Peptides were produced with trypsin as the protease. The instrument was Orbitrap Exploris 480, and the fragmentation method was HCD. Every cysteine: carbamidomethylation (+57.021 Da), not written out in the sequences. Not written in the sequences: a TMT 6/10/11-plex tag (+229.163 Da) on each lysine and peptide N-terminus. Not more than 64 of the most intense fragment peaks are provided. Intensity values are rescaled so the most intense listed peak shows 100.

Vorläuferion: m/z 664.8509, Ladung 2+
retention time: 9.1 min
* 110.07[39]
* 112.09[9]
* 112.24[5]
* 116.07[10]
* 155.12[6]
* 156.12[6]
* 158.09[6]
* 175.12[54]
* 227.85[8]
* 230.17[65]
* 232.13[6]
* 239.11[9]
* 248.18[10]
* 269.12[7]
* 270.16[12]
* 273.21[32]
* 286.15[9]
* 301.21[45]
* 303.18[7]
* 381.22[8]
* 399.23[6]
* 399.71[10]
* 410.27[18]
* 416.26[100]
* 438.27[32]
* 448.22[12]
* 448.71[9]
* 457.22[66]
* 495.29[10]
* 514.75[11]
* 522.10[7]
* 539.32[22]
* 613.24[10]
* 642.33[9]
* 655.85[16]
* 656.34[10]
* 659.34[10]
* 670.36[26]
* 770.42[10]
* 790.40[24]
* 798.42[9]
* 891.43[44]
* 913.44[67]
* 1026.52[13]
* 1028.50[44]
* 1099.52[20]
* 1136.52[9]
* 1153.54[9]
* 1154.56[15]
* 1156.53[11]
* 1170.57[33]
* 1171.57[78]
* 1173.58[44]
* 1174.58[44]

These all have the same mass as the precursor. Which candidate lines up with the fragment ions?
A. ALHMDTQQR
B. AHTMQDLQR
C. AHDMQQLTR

B = AHTMQDLQR. b and y ions matched in the spectrum: 7 for A, 18 for B and 7 for C.

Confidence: firm
Peak identities: 175.12 y1+ | 303.18 y2+ | 416.26 y3+ | 659.34 y5+ | 790.40 y6+ | 891.43 y7+ | 1028.50 y8+ | 514.75 y8++ | 301.21 b1+ | 438.27 b2+ | 539.32 b3+ | 670.36 b4+ | 798.42 b5+ | 399.71 b5++ | 913.44 b6+ | 457.22 b6++ | 1026.52 b7+ | 1154.56 b8+ | 158.09 y1-NH3+ | 286.15 y2-NH3+ | 399.23 y3-NH3+ | 642.33 y5-NH3+ | 448.22 b6-H2O++ | 448.71 b6-NH3++ | 273.21 a1+ | 410.27 a2+ | 770.42 a5+ | 655.85 p-H2O++ | 656.34 p-NH3++ | 239.11 internal-HT | 110.07 imm(H) | 112.09 imm(R-NH3) | 230.17 cleaved tag